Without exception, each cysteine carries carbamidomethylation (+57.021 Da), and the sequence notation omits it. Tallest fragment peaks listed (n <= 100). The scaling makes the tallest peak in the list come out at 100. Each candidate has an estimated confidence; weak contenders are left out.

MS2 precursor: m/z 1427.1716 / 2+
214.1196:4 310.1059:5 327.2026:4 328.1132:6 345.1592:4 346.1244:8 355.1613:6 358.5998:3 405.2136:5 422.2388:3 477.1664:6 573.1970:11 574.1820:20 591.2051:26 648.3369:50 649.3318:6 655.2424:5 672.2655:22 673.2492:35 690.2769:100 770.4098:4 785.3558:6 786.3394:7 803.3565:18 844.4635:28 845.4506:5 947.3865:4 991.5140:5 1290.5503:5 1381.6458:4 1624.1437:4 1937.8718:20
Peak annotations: y3 (422.24), y5 (648.34), y7 (844.46), y8 (991.51), y17 (1937.87), b3 (346.12), b4 (477.17), b5 (591.21), b6 (690.28), b7 (803.36), y3-NH3 (405.21), b3-H2O (328.11), b5-H2O (573.20), b5-NH3 (574.18), b6-H2O (672.27), b6-NH3 (673.25), b7-H2O (785.36), b7-NH3 (786.34), int NV (214.12), int NVL (327.20), int MNV (345.16), int PEQ (355.16)
Best candidate: [+42.0106]-SSEMNVLIPTEGGDFNEFPVPEQFK
Probability: 30%
Precursor neutral mass: 2852.329 Da

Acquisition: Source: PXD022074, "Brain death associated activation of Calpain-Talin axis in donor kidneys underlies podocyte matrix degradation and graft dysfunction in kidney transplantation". Taxonomy: Homo sapiens. The sample: run type: fraction series; material: kidney cortex biopsy, pooled; fraction: gel slice 13. Proteins were digested with trypsin. Instrument for these spectra: Q Exactive HF.